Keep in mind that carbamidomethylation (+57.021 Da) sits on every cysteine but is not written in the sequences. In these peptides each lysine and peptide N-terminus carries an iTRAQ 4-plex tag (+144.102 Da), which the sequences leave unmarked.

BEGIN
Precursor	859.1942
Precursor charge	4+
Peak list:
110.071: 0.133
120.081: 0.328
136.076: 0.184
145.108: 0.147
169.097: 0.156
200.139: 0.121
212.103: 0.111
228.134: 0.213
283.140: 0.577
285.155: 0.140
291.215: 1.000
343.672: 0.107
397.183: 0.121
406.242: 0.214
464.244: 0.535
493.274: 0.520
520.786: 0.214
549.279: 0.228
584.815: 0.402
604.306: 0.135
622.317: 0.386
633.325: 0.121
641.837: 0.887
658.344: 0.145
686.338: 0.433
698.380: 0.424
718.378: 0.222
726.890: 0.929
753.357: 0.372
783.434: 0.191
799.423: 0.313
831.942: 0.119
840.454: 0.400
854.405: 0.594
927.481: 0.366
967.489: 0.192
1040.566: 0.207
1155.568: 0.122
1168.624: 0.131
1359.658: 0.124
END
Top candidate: FQEHLQLQNLGINPANIGFSTLTMESDK
Confidence: 99%
Modifications: only the fixed ones
Calculated monoisotopic mass: 3432.7591 Da
Precursor mass error: -3.3 ppm
Share of listed intensity explained: 99%
Backbone bonds with an ion: 20 of 27
Residues the ladder does not order: F1-E3, P14-I17, G18-F19, S20-T21
Fragment assignments:
imm(H)	110.071
imm(F)	120.081
cleaved tag	145.108
internal PA	169.097
internal NL-CO	200.139
internal NP	212.103
internal NL	228.134
internal NPA	283.140
internal NLG	285.155
y1	291.215
b4²⁺	343.672
internal NPAN	397.183
y2	406.242
b6²⁺	464.244
y3	493.274
b7²⁺	520.786
b3	549.279
b8²⁺	584.815
y4-H2O	604.306
y4	622.317
b9-NH3²⁺	633.325
b9²⁺	641.837
a4	658.344
b4	686.338
b10²⁺	698.380
b11-NH3²⁺	718.378
b11²⁺	726.890
y5	753.357
b12²⁺	783.434
b5	799.423
b13-NH3²⁺	831.942
b13²⁺	840.454
y6	854.405
b6	927.481
y7	967.489
b7	1040.566
y9	1155.568
b8	1168.624
y11	1359.658

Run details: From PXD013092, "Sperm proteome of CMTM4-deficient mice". Sample source (organism): Mus musculus. Recorded for this sample: material: sperm; itraq mix: Cmtm4 knockout and wild type. The peptides result from digestion with trypsin. Measurements were performed with Q Exactive as the instrument.